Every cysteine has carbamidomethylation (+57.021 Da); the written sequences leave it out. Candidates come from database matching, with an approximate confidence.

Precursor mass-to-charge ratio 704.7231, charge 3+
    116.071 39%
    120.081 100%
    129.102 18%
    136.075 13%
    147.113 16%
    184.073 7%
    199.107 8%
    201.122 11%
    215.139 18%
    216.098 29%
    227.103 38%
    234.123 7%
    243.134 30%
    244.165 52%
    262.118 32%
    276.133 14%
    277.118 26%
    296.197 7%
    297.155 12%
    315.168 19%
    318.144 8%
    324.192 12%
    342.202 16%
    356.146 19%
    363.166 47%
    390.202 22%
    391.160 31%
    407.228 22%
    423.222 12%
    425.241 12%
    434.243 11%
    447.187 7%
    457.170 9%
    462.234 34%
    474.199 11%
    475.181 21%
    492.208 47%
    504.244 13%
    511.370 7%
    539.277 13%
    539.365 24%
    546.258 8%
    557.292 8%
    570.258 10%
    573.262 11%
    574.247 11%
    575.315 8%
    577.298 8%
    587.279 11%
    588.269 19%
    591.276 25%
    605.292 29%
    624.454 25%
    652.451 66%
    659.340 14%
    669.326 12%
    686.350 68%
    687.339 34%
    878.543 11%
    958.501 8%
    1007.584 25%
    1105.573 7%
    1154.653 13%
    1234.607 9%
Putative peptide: not identified

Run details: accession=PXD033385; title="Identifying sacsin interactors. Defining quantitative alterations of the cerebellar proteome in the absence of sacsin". The study covers Homo sapiens and Mus musculus. Protease: trypsin. Fragmented by HCD.